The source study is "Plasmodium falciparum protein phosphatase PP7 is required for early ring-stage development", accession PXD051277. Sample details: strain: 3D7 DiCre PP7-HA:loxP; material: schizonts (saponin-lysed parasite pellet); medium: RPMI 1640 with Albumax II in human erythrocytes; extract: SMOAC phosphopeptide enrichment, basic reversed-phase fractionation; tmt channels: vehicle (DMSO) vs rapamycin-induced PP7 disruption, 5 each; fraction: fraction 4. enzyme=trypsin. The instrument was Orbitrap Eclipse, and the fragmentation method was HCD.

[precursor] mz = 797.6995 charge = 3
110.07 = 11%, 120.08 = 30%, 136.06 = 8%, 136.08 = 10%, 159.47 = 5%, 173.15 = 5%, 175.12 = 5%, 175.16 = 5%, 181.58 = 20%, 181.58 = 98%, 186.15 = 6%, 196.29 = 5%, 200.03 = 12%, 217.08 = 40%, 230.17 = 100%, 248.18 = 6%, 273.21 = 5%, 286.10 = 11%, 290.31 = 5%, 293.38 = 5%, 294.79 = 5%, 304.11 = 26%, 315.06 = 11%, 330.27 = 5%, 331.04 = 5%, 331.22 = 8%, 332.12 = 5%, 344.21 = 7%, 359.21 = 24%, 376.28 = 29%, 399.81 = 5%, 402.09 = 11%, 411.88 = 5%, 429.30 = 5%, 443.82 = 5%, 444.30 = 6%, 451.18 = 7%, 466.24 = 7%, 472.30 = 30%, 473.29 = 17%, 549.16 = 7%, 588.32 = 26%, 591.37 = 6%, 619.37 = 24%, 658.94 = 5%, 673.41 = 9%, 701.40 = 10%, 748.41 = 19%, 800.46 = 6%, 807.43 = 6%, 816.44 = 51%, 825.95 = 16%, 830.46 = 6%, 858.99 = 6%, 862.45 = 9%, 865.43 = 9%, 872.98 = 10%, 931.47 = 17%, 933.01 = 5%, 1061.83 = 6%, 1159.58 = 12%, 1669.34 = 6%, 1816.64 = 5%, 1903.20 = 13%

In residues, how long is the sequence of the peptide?
The peptide has 15 residues.

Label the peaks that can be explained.
200.03: y1 +T[+79.9663] | 315.06: y2 +D | 402.09: y3 +S | 549.16: y4 +F | 359.21: b1 +[+229.1629]-E | 472.30: b2 +L | 619.37: b3 +F | 748.41: b4 +E | 862.45: b5 +N | 865.43: b10^2+ | 217.08: y2-H3PO4 | 304.11: y3-H3PO4 | 451.18: y4-H3PO4 | 931.47: b6-H3PO4 | 1159.58: b8-H3PO4 | 816.44: b10-H3PO4^2+ | 872.98: b11-H3PO4^2+ | 331.22: a1 | 444.30: a2 | 591.37: a3 | 473.29: int DK[+229.1629] | 588.32: int DK[+229.1629]D | 701.40: int IDK[+229.1629]D | 120.08: Imm-F | 230.17: tag ion

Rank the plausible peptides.
[+229.1629]-ELFENS[+79.9663]IDK[+229.1629]DIFSDT[+79.9663]
Posterior probability: 0.90
Other contenders: [+229.1629]-ELFENS[+79.9663]IDK[+229.1629]DIFS[+79.9663]DT [0.05]
The site of the modification is ambiguous.

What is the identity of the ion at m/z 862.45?
At m/z 862.45: b5, corresponding to the first 5 residues (ELFEN), charge 1+.

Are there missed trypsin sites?
Uncut after K9; total 1.